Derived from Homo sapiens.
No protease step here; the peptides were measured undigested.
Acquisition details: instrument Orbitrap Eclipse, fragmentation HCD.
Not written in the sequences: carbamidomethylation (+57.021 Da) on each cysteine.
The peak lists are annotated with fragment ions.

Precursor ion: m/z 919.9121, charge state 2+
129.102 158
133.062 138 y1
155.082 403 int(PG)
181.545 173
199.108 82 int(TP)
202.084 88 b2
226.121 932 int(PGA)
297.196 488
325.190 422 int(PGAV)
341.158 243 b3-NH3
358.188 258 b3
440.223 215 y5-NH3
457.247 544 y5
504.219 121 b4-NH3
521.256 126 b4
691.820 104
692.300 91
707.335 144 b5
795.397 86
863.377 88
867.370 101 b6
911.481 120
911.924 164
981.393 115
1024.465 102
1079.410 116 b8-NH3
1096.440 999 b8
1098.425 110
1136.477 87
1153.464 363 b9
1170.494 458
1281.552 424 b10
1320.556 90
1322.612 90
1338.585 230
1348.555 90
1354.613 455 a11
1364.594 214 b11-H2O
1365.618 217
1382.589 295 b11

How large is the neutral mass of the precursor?
By the relation M = (m/z − 1.00728) × 2, M is 1837.810 Da.

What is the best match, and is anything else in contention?
NSRYWCNDGKTPGAVN (prob. 0.99)

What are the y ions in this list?
y1 and y5.

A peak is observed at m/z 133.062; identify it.
You are looking at y1 at m/z 133.062, which corresponds to the last residue (N), charge 1+.

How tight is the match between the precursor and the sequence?
Calculated m/z 919.9156 implies an error of -3.8 ppm.